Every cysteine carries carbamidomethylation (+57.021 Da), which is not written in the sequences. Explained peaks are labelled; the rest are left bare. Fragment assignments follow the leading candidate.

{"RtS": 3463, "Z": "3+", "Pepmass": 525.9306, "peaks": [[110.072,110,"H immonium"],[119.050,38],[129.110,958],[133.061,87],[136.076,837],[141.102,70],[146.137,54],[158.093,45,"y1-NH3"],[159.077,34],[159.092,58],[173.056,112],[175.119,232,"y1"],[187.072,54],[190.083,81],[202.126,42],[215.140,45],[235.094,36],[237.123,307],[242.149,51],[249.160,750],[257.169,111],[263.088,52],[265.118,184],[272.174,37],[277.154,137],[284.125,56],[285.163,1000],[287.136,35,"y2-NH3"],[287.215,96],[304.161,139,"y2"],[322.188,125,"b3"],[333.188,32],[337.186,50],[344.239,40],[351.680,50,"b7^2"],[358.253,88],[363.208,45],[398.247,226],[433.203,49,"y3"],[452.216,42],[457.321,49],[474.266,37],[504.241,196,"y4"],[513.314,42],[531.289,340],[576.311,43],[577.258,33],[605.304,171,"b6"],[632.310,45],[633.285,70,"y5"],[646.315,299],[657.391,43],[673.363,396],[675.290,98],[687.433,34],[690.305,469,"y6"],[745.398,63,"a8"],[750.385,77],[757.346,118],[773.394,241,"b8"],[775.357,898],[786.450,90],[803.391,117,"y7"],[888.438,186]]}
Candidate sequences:
1) ALHPGEPALGEAEER (high, 99%)
Mods: none | Chemical formula: C67H106N20O24 | Theoretical neutral mass: 1574.7689 Da | Mass error: +0.7 ppm | Bond coverage: 10 of 14 | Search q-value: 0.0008 | Species: Homo sapiens | Observed mass: 1574.770 Da | Specificity: one end was not made by the enzyme | Residues whose order the peaks leave open: A1-H3, P4-E6

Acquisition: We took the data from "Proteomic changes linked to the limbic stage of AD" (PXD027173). Sample from Homo sapiens. Digestion of the proteins employed trypsin. The instrument in this experiment was Q Exactive HF; ions were fragmented by HCD.